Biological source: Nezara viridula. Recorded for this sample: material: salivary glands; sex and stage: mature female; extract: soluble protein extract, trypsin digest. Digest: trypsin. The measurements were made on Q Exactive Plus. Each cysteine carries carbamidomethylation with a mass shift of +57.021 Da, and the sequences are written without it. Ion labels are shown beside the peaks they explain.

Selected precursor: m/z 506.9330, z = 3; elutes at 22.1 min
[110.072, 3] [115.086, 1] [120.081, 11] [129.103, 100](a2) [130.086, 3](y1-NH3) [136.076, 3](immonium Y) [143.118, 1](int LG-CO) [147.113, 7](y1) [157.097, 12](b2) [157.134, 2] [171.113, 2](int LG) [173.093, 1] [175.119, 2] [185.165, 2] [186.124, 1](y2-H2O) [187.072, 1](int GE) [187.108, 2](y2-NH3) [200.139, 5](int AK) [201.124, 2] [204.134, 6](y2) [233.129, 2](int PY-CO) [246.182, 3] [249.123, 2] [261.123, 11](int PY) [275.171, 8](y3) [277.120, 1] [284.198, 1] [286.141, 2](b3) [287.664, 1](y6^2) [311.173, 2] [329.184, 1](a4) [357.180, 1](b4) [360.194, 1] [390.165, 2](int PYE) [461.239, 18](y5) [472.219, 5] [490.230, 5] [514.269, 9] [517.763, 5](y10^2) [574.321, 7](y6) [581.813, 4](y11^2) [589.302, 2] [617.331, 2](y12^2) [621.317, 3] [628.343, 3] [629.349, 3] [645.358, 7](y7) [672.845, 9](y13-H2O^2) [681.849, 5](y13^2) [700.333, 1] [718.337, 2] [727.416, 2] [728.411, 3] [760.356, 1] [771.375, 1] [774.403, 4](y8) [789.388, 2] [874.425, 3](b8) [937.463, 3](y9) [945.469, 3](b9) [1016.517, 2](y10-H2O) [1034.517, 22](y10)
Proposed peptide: GVEAKPYEALGEAGK (very high, 99%)
PTMs: none
Molecular formula: C67H107N17O23
Calculated mass: 1517.7726 Da
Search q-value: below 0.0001